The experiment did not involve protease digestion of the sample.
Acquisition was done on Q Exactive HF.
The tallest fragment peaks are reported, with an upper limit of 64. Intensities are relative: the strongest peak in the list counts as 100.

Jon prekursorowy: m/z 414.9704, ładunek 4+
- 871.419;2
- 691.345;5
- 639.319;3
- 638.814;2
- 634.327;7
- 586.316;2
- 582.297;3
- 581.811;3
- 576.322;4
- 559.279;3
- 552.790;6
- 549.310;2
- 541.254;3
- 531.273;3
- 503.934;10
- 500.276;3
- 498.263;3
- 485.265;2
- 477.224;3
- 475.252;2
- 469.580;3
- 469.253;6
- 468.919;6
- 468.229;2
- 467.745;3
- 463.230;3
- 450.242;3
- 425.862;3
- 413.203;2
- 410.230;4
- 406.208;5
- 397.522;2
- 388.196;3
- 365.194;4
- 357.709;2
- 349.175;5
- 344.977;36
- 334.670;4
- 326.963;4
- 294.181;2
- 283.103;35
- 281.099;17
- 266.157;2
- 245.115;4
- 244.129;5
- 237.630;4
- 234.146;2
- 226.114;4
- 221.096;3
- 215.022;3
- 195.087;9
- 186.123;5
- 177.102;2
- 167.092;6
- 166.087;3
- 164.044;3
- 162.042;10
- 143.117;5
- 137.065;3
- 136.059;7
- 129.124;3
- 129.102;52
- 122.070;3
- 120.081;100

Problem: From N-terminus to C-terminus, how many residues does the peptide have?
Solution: The peptide has 15 residues.

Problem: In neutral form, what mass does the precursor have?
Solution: A neutral mass of 1655.852 Da follows from (m/z − 1.00728) × 4.

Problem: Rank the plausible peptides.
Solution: FGGKYGIDKDKVDKS
P(correct): 99%
Other possibilities: none in contention

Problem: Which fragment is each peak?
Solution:
- imm(F), 120.08
- y3-H2O²⁺, 166.09
- a2, 177.10
- y2, 234.15
- y3, 349.18
- internal-GGKY, 406.21
- y7²⁺, 410.23
- y8²⁺, 467.75
- b13³⁺, 475.25
- y14³⁺, 503.93
- b10²⁺, 541.25
- y10²⁺, 552.79
- y5, 576.32
- y11²⁺, 634.33
- y6, 691.35